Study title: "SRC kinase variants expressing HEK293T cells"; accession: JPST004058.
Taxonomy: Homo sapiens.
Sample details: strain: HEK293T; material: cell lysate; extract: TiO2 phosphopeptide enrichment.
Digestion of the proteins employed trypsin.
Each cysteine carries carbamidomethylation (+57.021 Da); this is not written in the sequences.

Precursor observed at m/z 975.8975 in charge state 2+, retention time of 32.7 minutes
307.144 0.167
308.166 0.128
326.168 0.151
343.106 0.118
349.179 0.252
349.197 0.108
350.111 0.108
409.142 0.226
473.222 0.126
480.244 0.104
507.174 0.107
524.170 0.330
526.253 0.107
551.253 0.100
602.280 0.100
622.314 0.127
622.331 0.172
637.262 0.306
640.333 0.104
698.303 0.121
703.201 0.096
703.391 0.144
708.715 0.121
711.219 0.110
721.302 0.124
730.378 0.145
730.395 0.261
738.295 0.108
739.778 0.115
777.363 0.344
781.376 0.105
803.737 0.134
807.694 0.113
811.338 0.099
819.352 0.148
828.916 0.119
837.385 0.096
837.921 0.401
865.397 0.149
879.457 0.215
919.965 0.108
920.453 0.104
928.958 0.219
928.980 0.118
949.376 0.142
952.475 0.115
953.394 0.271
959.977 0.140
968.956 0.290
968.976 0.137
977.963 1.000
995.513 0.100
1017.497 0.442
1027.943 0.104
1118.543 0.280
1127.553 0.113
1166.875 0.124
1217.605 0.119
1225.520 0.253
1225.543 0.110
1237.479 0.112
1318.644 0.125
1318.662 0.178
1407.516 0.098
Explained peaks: 307.14 y2, 777.36 y6, 1407.52 y11, 739.78 y12²⁺, 473.22 b4, 326.17 b3-H2O, 526.25 b5-H2O, 698.30 b7-NH3
Best candidate: ETLEAGNYES[+79.9663]PMELCK
Probability correct: 0.75
Close rivals: ETLEAGNY[+79.9663]ESPMELCK (confidence 0.10)
Protein match: PH-interacting protein (PHIP, Q8WWQ0)
Taxon: Homo sapiens
Precursor neutral mass: 1949.780 Da